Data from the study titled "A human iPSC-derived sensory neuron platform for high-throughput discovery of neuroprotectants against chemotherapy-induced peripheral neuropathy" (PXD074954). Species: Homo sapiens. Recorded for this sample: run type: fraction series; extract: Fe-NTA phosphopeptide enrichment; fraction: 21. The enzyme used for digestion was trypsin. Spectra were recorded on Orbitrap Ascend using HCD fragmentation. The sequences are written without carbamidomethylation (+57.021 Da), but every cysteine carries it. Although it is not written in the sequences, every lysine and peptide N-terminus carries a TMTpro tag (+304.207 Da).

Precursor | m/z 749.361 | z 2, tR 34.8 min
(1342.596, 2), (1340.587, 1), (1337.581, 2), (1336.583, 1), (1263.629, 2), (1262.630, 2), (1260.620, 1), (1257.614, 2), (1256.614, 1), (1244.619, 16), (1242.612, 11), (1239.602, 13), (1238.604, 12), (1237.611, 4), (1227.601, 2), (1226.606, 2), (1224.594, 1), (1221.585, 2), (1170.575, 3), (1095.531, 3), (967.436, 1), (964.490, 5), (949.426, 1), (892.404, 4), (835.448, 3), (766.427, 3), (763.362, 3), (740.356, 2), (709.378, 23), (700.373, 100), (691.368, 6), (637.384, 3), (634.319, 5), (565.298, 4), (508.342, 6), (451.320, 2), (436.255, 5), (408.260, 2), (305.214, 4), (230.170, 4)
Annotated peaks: 451.320 = y1+ +K, 508.342 = y2+ +G, 637.384 = y3+ +E, 766.427 = y4+ +E, 436.255 = b1+ +M, 565.298 = b2+ +E, 835.448 = y5-H3PO4+, 964.490 = y6-H3PO4+, 634.319 = b3-H3PO4+, 763.362 = b4-H3PO4+, 892.404 = b5-H3PO4+, 949.426 = b6-H3PO4+, 408.260 = a1+, 700.373 = prec-H3PO4++, 740.356 = prec-H2O++, 305.214 = whole tag
Shortlist:
  MES[Phospho]EEGK, probability 99%
Molecular formula: C47[13C]14H103N10[15N]4O24PS | Calculated monoisotopic mass: 1496.7079 Da | Share of listed intensity explained: 56% | Protein: Protein PML (PML, P29590) | Protein's organism: Homo sapiens | Observed mass: 1496.707 Da | Residues whose order the peaks leave open: none